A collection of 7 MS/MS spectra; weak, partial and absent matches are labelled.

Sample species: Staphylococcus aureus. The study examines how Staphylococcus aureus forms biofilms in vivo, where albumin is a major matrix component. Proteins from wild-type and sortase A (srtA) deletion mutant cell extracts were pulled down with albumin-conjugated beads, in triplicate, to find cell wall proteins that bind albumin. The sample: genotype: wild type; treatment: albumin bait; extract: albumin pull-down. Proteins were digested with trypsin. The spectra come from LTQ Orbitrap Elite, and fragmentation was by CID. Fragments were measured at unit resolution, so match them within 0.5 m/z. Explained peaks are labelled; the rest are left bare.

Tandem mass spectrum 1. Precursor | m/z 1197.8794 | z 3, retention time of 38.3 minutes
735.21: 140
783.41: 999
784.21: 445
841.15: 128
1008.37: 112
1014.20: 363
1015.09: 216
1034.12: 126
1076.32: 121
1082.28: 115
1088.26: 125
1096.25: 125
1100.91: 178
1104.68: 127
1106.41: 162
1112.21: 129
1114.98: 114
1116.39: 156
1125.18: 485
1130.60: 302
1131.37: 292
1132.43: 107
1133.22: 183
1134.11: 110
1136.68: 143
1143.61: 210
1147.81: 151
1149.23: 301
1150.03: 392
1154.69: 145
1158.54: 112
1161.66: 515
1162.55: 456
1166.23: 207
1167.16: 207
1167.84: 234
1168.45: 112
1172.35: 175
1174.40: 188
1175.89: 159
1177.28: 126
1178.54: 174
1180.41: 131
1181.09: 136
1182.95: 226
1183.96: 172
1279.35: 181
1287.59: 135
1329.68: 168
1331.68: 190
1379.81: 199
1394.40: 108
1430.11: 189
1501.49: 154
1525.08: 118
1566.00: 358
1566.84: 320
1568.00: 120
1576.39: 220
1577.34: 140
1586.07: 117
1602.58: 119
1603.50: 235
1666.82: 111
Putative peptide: no confident match

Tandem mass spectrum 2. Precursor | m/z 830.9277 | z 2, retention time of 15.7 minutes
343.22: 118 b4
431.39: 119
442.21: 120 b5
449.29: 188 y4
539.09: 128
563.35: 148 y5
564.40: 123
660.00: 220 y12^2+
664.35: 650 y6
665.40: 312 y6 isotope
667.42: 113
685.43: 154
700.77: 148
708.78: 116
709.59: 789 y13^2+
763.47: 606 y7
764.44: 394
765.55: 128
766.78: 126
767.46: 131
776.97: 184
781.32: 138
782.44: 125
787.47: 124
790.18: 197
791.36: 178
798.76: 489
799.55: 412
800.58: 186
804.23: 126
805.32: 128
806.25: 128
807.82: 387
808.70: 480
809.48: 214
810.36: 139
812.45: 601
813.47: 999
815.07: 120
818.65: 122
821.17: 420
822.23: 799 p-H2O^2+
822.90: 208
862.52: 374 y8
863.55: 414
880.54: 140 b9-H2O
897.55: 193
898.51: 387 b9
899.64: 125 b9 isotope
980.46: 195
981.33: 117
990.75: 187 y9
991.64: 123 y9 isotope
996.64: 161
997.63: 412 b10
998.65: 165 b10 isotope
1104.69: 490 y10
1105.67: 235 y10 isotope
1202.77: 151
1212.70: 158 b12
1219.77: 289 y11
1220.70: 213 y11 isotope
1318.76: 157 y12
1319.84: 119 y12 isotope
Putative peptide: GADVVN(+0.98)NKVVTNSNTK
Match confidence: possible
Lower-ranked matches: GADVVNN(+0.98)KVVTNSNTK, unlikely

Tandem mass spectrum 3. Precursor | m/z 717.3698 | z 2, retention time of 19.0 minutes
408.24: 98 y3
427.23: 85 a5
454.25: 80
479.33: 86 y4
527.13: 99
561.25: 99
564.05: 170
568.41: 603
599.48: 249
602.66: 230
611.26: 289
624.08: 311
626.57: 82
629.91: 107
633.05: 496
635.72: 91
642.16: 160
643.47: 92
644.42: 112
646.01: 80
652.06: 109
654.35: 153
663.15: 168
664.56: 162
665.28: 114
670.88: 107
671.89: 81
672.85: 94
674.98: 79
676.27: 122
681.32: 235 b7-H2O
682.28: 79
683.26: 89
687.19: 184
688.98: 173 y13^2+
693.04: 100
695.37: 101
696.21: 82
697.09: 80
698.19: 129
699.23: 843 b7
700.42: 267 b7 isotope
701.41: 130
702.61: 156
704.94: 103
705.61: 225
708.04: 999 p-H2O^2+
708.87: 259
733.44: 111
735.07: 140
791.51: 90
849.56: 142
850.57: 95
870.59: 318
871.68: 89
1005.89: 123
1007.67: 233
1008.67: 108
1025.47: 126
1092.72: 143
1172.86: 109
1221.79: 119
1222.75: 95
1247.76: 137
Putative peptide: GKGVLEN(+0.98)QGAAFNK
Match confidence: probable
Lower-ranked matches: n/a
Formula: C62H100N18O21
Theoretical neutral mass: 1432.7310 Da
Precursor mass error: -4.2 ppm

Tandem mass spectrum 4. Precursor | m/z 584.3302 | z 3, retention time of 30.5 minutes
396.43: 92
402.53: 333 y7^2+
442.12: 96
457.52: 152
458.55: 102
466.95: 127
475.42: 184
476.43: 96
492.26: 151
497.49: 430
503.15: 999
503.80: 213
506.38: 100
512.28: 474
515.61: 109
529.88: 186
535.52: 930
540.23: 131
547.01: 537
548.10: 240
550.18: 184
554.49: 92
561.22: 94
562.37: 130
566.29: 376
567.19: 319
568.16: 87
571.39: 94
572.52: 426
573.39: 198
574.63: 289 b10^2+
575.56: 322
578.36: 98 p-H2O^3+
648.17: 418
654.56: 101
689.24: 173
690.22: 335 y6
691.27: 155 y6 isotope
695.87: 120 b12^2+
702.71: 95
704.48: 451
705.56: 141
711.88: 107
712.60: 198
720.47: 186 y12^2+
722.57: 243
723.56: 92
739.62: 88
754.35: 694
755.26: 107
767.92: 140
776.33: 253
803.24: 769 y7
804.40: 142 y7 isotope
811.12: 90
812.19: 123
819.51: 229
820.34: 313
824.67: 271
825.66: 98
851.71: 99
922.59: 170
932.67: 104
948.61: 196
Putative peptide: TPLIK(+14.02)SMYLSQNITK
Match confidence: likely
Lower-ranked matches: n/a

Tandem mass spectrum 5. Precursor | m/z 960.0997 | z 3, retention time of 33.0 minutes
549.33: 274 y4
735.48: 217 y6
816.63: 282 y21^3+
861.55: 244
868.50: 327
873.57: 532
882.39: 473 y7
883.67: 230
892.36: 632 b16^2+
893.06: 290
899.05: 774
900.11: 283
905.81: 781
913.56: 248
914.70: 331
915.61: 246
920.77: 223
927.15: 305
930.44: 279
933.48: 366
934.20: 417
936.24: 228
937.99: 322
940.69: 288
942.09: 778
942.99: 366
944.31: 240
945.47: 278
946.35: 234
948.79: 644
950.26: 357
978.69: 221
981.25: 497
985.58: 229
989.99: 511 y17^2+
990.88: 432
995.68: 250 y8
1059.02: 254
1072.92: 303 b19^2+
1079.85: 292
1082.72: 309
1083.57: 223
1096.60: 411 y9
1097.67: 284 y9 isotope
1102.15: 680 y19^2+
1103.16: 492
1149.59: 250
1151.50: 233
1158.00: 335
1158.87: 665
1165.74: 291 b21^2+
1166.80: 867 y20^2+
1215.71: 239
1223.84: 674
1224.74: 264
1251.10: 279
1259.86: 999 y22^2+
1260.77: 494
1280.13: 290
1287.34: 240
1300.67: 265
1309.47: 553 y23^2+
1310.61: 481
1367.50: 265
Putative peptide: TC(+57.02)VADESHAGC(+57.02)EKSLHTLFGD(+14.02)ELC(+57.02)K
Match confidence: unlikely
Lower-ranked matches: TC(+57.02)VADESHAGC(+57.02)EKSLHTLFGDE(+14.02)LC(+57.02)K, unlikely

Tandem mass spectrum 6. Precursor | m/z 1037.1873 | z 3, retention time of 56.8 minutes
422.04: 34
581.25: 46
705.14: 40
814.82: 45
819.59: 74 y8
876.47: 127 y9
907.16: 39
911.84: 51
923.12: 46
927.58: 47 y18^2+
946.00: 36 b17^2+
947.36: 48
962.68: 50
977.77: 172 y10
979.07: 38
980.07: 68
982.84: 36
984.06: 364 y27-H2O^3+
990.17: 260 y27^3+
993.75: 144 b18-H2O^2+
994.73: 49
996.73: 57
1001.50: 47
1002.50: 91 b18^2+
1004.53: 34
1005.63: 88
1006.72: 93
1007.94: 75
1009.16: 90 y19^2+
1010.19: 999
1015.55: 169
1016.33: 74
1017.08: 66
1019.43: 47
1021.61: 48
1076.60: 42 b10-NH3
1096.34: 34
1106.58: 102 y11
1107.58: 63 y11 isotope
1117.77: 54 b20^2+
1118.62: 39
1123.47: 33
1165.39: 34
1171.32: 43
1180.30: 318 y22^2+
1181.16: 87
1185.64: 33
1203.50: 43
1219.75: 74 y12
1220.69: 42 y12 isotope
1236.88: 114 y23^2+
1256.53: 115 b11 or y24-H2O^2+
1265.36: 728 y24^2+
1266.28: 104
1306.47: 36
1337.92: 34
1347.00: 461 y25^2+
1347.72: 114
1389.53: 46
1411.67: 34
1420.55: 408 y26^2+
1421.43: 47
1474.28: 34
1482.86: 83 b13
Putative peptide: AAQM(+15.99)YGINEVYLISHALLETGN(+0.98)GTSQLAK
Match confidence: probable
Lower-ranked matches: AAQM(+15.99)YGINEVYLISHALLETGNGTSQ(+0.98)LAK, unlikely
Formula: C136H217N35O46S
Theoretical neutral mass: 3108.5438 Da
Precursor mass error: -1.2 ppm

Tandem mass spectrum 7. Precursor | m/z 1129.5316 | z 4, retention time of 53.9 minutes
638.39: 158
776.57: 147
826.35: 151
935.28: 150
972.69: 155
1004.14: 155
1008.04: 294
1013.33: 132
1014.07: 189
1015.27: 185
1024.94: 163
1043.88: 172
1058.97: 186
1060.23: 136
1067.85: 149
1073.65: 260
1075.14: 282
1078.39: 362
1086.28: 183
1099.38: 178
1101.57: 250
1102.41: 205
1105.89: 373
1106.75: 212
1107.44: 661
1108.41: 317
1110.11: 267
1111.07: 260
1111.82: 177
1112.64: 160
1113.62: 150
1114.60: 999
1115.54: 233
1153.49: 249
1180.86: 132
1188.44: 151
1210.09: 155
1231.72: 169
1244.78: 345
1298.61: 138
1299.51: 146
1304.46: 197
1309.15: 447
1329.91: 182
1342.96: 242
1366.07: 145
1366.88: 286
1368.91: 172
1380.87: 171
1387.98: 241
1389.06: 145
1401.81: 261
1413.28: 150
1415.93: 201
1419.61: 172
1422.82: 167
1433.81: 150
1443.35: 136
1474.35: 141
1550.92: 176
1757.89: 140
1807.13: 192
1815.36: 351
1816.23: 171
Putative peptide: unassigned